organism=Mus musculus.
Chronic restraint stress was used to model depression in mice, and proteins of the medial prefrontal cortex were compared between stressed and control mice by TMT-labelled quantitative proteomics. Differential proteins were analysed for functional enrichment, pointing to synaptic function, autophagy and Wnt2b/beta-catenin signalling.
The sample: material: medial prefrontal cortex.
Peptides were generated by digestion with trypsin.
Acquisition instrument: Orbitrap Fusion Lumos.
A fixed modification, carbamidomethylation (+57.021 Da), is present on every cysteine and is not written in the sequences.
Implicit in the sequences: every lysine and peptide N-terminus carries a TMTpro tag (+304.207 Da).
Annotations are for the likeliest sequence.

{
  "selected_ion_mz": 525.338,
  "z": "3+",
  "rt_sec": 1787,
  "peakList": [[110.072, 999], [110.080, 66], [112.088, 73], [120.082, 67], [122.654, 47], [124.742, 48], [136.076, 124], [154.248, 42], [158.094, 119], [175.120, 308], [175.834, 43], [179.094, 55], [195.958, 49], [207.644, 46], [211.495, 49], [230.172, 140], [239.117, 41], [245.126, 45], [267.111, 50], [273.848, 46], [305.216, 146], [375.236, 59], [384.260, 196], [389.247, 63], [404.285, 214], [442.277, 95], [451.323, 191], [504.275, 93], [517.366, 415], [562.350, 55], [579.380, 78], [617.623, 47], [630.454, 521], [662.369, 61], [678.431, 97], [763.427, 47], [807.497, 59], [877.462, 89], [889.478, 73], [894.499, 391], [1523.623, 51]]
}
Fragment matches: y1 +K (451.323) | y2 +Q (579.380) | y4 +EV (807.497) | b1 +V (404.285) | b2 +I (517.366) | b3 +I (630.454) | b4²⁺ +H (384.260) | b7²⁺ +EVQ (562.350) | int. HE-CO (239.117) | int. HE (267.111) | immonium H (110.072) | whole tag (305.216)
Proposed sequence: VIIHEVQK
Certainty: 99%
Modifications: only the fixed ones
Calculated mass: 1572.9849 Da
Cleavages seen: 6 of 7
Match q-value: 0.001
Source protein: FYVE, RhoGEF and PH domain-containing protein 1 (Fgd1, P52734)
Protein positions: 492-499